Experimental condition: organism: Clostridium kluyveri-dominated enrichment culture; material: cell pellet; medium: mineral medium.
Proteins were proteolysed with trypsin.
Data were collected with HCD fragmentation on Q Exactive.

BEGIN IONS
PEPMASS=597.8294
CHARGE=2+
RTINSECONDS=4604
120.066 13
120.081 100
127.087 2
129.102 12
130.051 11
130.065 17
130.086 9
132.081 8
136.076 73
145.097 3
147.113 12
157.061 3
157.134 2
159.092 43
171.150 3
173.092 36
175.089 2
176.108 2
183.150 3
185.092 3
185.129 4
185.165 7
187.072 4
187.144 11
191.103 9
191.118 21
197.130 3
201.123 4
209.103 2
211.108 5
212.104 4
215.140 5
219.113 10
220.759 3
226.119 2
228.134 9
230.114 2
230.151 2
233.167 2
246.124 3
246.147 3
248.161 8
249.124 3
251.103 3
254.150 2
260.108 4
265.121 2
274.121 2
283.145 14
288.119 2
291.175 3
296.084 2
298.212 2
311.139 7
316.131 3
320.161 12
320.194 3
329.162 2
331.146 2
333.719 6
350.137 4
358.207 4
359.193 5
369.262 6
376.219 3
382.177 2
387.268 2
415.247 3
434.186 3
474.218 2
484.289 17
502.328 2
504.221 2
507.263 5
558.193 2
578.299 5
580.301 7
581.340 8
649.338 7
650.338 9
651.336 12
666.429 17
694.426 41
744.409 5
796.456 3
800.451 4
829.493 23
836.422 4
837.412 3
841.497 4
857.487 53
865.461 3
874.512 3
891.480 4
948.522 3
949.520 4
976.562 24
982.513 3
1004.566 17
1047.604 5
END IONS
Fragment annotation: y1 = 120.066, immonium F = 120.081, immonium Y = 136.076, y2-H2O = 173.092, a2 = 185.165, y2 = 191.103, internal FA-CO = 191.118, internal FA = 219.113, internal YF-CO = 283.145, b5++ = 291.175, internal YF = 311.139, y3-H2O = 320.161, b3 = 369.262, internal YFA = 382.177, b4 = 484.289, b5 = 581.340, a6 = 666.429, b6 = 694.426, a7 = 829.493, b7 = 857.487, a8 = 976.562, y8 = 982.513, b8 = 1004.566
Best candidate: IVRDPIYFAT [confident]
Mods: none
Molecular formula: C57H87N13O15
Theoretical neutral mass: 1193.6445 Da
Precursor mass error: -0.2 ppm
Explained intensity: 58%
Cleavages seen: 8 of 9
Peptide ends: one end was not made by the enzyme